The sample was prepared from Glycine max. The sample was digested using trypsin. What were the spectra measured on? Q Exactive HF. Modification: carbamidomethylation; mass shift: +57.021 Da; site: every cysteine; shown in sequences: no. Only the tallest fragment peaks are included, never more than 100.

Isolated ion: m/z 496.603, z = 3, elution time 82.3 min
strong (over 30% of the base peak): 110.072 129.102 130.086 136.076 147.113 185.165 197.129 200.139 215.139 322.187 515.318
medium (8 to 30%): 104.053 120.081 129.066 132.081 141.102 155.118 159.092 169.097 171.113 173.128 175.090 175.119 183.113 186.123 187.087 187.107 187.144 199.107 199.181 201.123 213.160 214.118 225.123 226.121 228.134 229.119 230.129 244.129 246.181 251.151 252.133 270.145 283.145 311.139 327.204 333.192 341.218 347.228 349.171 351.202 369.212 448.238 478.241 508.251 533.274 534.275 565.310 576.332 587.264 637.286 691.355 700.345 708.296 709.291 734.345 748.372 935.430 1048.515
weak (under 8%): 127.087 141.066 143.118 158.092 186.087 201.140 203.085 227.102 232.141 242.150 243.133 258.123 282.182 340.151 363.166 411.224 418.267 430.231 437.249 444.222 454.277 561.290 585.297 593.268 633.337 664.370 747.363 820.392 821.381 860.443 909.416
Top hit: LVNLLDEDKVSDK
Estimated confidence: 0.99
PTMs: none
Bond coverage: 10 of 12
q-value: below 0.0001
Order not shown by the fragments: L1-V2, S11-D12
What each peak is: 129.10 is y1-18, 130.09 is y1-17, 147.11 is y1, 175.09 is y3^2, 185.17 is a2, 213.16 is b2, 244.13 is y2-18, 327.20 is b3, 341.22 is int. NLL, 349.17 is y3, 430.23 is y4-18, 448.24 is y4, 576.33 is y5, 691.36 is y6, 820.39 is y7, 935.43 is y8, 1048.52 is y9